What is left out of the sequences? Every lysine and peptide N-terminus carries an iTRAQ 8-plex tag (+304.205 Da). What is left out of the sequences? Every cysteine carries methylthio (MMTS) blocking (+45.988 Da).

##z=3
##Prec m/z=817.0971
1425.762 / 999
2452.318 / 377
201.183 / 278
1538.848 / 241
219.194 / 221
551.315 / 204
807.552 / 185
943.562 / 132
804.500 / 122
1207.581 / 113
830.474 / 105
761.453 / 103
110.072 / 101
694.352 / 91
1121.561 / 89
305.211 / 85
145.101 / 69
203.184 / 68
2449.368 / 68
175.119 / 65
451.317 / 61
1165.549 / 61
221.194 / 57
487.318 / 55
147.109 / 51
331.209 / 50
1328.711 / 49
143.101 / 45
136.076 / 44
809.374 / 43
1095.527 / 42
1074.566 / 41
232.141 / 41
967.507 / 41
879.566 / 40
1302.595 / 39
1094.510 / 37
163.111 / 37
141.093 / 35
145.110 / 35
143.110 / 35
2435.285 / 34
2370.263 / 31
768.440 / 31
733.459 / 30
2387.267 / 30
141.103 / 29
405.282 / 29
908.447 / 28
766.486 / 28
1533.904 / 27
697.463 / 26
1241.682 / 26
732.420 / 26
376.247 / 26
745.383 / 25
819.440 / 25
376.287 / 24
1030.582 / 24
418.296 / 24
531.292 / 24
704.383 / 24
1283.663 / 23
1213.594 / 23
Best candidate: VM[+15.9949]PICLPSKDYAEVGR with an M+1 precursor (confidence 0.99)
Mods: oxidation on M2; Chemical formula: C93[13C]14H178N26[15N]2O30S3; Theoretical neutral mass: 2447.2836 Da; Bonds covered: 12 of 15; Protein's organism: Homo sapiens; Measured neutral mass: 2448.269 Da (M+1 peak)
Peak annotations: Y immonium 136.076 | y1 175.119 | y2 232.141 | intact tag 305.211 | y3 331.209 | a1 376.287 | b2-CH4SO 487.318 | y5 531.292 | b2 551.315 | y6 694.352 | y10-H2O++ 704.383 | PSKD internal 732.420 | a4 733.459 | b4 761.453 | y7 809.374 | y8 1241.682 | y9 1328.711 | y10 1425.762 | y11 1538.848

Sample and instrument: Material from Homo sapiens was analysed. Recorded for this sample: material: wound scraping; clinical group: neuropathic diabetic foot ulcer. enzyme=trypsin. Data were collected on Q Exactive. Note that fragments of known charge are reported as if singly charged.